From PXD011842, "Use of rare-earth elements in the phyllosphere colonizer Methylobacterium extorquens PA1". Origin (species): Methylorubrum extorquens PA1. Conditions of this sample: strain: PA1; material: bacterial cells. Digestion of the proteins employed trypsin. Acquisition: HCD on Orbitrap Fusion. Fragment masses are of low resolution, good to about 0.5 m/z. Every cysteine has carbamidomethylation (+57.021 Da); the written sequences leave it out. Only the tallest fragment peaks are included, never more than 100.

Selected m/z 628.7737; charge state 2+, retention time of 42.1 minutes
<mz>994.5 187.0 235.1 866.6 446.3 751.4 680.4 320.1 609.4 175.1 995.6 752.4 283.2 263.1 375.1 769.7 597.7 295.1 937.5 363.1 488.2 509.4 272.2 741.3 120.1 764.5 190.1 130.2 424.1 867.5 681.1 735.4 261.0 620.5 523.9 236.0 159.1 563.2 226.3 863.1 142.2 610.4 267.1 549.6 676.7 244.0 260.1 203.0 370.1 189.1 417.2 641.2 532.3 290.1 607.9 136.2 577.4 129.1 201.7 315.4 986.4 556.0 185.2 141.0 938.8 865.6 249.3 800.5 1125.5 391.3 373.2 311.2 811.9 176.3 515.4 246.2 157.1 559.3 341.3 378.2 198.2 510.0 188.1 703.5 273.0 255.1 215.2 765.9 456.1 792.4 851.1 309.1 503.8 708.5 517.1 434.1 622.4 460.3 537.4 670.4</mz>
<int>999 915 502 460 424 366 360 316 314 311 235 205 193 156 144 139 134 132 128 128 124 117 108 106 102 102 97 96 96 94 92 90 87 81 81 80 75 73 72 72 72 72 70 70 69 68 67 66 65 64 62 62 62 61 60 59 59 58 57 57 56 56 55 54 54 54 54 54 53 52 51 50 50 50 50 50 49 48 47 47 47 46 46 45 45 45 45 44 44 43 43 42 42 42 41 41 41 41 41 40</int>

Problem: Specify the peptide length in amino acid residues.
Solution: Peptide length = 12 residues.

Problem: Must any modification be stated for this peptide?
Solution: No modification to report.

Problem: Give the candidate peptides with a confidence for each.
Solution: {"MMGADAAYGVDR": "99%"}

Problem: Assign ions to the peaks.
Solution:
- 175.1: y1
- 290.1: y2
- 446.3: y4
- 609.4: y5
- 680.4: y6
- 751.4: y7
- 866.6: y8
- 937.5: y9
- 994.5: y10
- 1125.5: y11
- 263.1: b2
- 320.1: b3
- 391.3: b4
- 157.1: y1-H2O
- 272.2: y2-H2O
- 373.2: b4-H2O
- 488.2: b5-H2O
- 559.3: b6-H2O
- 235.1: a2
- 136.2: imm Y
- 610.4: y5 isotope
- 752.4: y7 isotope
- 867.5: y8 isotope
- 995.6: y10 isotope

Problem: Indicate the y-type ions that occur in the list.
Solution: y1, y2, y4, y5, y6, y7, y8, y9, y10 and y11.

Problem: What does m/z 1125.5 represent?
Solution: What appears at m/z 1125.5 is y11, namely the last 11 residues (MGADAAYGVDR), charge 1+.

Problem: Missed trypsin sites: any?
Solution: No.